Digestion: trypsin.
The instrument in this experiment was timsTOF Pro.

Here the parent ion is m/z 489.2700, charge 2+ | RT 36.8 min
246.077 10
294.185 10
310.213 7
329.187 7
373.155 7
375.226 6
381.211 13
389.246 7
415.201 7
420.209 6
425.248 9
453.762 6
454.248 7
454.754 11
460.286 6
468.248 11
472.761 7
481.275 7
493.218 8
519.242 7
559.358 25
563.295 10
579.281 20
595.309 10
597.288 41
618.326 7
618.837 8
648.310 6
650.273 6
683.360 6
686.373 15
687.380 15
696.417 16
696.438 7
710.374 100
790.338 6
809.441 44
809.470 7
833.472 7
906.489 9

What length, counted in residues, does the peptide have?
Number of residues: 9.

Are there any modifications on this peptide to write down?
No, none to report.

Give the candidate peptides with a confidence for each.
APVLESSFK, probability 0.99

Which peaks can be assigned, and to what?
[(294.185, "y2"), (381.211, "y3"), (468.248, "y4"), (597.288, "y5"), (710.374, "y6"), (809.441, "y7"), (906.489, "y8"), (579.281, "y5-18"), (310.213, "internal PVL")]

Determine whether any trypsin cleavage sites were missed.
No, none.